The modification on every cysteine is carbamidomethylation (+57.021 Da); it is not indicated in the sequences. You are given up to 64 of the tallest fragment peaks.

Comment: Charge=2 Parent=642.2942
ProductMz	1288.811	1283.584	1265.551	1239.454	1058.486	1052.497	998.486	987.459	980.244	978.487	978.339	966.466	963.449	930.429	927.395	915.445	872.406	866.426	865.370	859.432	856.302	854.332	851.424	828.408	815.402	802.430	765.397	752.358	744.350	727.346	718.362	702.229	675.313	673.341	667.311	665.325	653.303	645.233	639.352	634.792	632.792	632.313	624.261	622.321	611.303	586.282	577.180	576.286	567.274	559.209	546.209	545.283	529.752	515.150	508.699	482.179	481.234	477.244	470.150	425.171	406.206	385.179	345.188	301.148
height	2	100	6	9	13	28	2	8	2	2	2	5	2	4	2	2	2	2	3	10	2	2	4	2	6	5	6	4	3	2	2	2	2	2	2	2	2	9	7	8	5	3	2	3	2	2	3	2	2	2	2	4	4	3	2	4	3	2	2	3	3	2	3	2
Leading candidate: (ac)-MNHGYPPAAQR
Probability: 90%
Runners-up: none
PTMs: acetylation on the N-terminus
Elemental formula: C55H82N18O16S
Monoisotopic mass: 1282.5877 Da
Precursor error: -10.8 ppm
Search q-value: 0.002
Source protein: Transcriptional repressor Tup1 N-terminal domain-containing protein (PDIGIT_LOCUS6484, A0A9W4UEJ3)
Precursor neutral mass: 1282.574 Da
Order taken from the database: M1-H3, P6-R11
Peak labels:
  482.179 b4
  622.321 y6-17
  639.352 y6
  645.233 b5
  802.430 y7
  859.432 y8
  1283.584 precursor
Looks chimeric with: MVSGGVSSTAAMGK, charge 2, m/z 641.80; its peaks: y4 406.206, y5 477.244, y7 665.325, y8 752.358, y9 851.424, y12 1052.497

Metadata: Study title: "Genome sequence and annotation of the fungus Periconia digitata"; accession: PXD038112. The sample was sourced from Periconia digitata. Mycelium ground in liquid nitrogen, sequential Tris/NaCl/urea/guanidine extraction, reduction, alkylation, trypsin digestion, C18 cleanup; nanoUHPLC timsTOF Pro PASEF DDA, Aurora C18 column, 57 min gradient. Sample details: strain: Y3 (CNCM I-4278); material: mycelium. The peptides come from proteins digested with trypsin. Acquisition instrument: timsTOF Pro.